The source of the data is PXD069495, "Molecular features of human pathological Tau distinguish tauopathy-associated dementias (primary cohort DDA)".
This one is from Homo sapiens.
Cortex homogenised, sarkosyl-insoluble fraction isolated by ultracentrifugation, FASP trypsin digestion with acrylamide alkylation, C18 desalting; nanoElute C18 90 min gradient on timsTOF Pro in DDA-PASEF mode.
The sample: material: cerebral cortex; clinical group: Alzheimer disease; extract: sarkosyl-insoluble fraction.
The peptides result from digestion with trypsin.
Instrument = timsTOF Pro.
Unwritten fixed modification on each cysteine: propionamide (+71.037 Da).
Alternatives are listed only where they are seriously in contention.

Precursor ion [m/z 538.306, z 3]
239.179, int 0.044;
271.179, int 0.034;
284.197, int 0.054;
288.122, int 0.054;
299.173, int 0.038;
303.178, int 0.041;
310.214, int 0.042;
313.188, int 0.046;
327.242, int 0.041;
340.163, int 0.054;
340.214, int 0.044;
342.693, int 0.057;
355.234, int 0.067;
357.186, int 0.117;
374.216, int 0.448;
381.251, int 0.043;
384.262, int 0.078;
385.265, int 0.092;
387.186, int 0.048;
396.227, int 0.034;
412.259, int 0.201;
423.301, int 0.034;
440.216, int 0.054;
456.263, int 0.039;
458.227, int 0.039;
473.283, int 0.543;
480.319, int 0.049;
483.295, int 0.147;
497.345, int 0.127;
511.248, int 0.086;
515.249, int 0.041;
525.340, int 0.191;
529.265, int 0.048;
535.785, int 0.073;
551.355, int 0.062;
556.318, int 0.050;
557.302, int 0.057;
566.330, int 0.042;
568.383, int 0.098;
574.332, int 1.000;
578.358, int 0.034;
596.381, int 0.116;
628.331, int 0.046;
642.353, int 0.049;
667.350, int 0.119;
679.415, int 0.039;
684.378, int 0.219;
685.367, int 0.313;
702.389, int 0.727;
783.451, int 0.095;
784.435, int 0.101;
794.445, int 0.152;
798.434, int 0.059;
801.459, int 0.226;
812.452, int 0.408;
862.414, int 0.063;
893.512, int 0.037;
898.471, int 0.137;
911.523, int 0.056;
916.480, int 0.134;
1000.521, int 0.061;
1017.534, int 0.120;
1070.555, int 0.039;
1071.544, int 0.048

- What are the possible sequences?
  IGLAGLATDVQTVAQR
Match confidence: firm

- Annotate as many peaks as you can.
  284.20 -> b3 | 288.12 -> int. ATD | 299.17 -> int. VAQ | 303.18 -> y2 | 313.19 -> int. AGLA | 327.24 -> a4 | 342.69 -> y6-H2O++ | 355.23 -> b4 | 357.19 -> y3-NH3 | 374.22 -> y3 | 384.26 -> a5 | 387.19 -> int. ATDV | 412.26 -> b5 | 473.28 -> y4 | 497.35 -> a6 | 525.34 -> b6 | 535.79 -> y10-H2O++ | 556.32 -> y5-H2O | 557.30 -> y5-NH3 | 568.38 -> a7 | 574.33 -> y5 | 596.38 -> b7 | 679.42 -> b8-H2O | 684.38 -> y6-H2O | 685.37 -> y6-NH3 | 702.39 -> y6 | 783.45 -> y7-H2O | 784.44 -> y7-NH3 | 794.45 -> b9-H2O | 801.46 -> y7 | 812.45 -> b9 | 893.51 -> b10-H2O | 898.47 -> y8-H2O | 911.52 -> b10 | 916.48 -> y8 | 1017.53 -> y9 | 1070.56 -> y10-H2O | 1071.54 -> y10-NH3

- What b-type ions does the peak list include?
  b3, b4, b5, b6, b7, b9 and b10.

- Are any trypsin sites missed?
  The peptide contains none.

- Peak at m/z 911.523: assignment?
  What appears at m/z 911.523 is b10, namely the first 10 residues (IGLAGLATDV), charge 1+.